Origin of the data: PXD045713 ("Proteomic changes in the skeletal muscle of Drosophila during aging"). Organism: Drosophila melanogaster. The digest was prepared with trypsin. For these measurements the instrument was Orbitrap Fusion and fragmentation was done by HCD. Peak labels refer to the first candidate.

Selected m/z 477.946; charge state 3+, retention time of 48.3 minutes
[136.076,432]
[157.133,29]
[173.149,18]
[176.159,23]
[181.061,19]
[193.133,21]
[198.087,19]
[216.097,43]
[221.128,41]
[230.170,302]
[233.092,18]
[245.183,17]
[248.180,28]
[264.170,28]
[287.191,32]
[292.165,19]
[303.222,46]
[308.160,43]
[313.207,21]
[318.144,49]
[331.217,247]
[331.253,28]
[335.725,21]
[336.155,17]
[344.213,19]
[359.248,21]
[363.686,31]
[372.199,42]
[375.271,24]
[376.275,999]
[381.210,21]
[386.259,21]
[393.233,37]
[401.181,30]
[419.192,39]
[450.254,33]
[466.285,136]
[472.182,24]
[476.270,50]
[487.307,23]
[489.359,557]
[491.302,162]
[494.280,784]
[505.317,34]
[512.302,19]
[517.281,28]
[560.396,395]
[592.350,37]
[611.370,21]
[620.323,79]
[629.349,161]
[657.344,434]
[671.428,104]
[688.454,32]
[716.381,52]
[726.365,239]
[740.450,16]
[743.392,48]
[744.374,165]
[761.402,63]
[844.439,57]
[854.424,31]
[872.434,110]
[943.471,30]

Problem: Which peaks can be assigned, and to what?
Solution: {"376.28": "y1", "489.36": "y2", "245.18": "y2^2", "560.40": "y3", "688.45": "y4", "331.22": "b1", "494.28": "b2", "657.34": "b3", "744.37": "b4", "872.43": "b5", "943.47": "b6", "359.25": "y1-NH3", "671.43": "y4-NH3", "476.27": "b2-H2O", "726.37": "b4-H2O", "854.42": "b5-H2O", "303.22": "a1", "466.29": "a2", "629.35": "a3", "716.38": "a4", "844.44": "a5", "198.09": "internal SQ-H2O", "216.10": "internal SQ", "136.08": "imm Y", "230.17": "whole tag"}

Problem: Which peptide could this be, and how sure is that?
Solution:
- (+229.16)-TYYSQALK(+229.16) (confidence 0.99)